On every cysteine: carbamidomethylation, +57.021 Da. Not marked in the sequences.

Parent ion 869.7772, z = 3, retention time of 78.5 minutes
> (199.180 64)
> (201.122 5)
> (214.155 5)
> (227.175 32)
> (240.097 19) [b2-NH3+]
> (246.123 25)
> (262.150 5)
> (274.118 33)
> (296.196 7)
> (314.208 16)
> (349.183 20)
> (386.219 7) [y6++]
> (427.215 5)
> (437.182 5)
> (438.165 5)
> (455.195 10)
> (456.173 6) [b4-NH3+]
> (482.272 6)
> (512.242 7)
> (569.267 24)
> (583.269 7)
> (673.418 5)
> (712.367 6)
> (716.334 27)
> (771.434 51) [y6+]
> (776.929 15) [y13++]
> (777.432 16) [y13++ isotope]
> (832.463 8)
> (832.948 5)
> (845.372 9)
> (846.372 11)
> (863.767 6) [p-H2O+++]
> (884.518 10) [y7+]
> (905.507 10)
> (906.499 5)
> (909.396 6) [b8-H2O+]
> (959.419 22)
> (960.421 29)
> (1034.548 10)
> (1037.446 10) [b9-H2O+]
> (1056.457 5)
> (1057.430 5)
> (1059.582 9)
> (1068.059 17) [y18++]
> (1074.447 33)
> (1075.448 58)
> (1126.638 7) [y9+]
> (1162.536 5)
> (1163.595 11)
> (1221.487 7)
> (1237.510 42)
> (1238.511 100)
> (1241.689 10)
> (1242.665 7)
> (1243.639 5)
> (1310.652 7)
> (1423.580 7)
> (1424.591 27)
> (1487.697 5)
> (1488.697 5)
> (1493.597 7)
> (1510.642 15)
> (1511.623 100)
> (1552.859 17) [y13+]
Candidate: QQTDPDLEQPTLDELIPEKLER
Estimated confidence: fairly confident, 90%
Modified residues: none | Elemental formula: C112H183N29O42 | Precursor error: +0.9 ppm | Explained intensity: 17% | Cleavages seen: 5 of 21 | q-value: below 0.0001 | Species: Nasonia vitripennis | Observed mass: 2606.310 Da
Probably co-isolated: LISWYDNEFGYSSR/2 at m/z 868.90, with b2+ = 227.175, y2+ = 262.150, b3+ = 314.208, y3+ = 349.183, y4+ = 512.242, y5+ = 569.267, y6+ = 716.334, y7+ = 845.372, y8+ = 959.419, y9+ = 1074.447, y10+ = 1237.510, y11+ = 1423.580

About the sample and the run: The sample comes from Nasonia vitripennis. Protease for the digest: trypsin. The instrument used was Q Exactive HF.